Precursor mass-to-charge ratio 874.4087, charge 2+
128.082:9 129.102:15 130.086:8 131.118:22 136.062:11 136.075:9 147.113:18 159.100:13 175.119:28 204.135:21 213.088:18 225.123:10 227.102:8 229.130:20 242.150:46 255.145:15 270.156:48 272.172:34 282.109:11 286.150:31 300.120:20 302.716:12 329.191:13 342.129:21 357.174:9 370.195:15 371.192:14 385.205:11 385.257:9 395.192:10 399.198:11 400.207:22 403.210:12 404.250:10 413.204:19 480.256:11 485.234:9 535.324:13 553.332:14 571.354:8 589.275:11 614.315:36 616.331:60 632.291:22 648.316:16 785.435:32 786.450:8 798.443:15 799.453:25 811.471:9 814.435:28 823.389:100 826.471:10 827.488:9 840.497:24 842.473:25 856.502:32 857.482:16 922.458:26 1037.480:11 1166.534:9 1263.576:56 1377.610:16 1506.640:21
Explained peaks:
y1 175.119
y2 272.172
y3 403.210
y5 589.275
y7 823.389
y8 922.458
y9 1037.480
y10 1166.534
y11 1263.576
y11++ 632.291
y12 1377.610
b2 242.150
b3 371.192
b4 485.234
y2-NH3 255.145
b2-NH3 225.123
internal PED 342.129
Call: LQENPEDVPHGEMPR (firm)
Molecular formula: C73H114N22O26S; Calculated monoisotopic mass: 1746.7995 Da; Error: +1.9 ppm; Intensity explained: 34%; Cleavages seen: 11 of 14; Protein match: DNA replication licensing factor mcm-5 (mcm-5, Q21902); Location: 230-244; Protein's organism: Caenorhabditis elegans; Measured neutral mass: 1746.803 Da; Residues whose order the peaks leave open: L1-Q2, P9-H10, G11-E12

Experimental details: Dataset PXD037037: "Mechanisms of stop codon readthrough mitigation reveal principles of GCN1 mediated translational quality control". The study covers Caenorhabditis elegans and Homo sapiens. The proteins had been digested by trypsin. How were the spectra acquired? On Q Exactive HF, using HCD.